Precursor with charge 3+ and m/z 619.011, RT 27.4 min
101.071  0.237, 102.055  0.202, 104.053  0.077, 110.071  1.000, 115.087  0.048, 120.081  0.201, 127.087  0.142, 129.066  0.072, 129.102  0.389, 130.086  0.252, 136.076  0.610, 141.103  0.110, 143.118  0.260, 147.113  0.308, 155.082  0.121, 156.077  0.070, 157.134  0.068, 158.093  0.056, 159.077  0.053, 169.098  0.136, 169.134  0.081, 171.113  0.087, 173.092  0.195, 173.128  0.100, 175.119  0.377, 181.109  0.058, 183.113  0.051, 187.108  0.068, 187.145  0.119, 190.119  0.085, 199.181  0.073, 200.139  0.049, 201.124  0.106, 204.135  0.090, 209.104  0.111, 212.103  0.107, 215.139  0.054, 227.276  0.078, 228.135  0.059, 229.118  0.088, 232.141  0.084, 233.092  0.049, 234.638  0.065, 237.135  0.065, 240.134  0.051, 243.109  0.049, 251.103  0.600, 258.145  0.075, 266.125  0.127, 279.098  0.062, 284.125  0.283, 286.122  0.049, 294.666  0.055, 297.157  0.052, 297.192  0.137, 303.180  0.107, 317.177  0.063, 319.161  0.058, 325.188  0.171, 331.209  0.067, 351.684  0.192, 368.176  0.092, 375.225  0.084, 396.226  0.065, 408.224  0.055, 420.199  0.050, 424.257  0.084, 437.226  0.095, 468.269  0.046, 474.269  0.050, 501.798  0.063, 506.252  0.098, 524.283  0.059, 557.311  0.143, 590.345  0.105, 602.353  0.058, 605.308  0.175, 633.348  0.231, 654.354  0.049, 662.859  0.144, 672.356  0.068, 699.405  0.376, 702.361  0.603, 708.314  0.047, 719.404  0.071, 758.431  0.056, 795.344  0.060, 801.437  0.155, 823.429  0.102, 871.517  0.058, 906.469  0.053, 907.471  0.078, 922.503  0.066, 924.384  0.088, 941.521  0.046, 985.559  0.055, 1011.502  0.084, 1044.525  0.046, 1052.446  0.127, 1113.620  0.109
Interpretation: no confident match

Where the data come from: Protease: trypsin. Fragmented using HCD.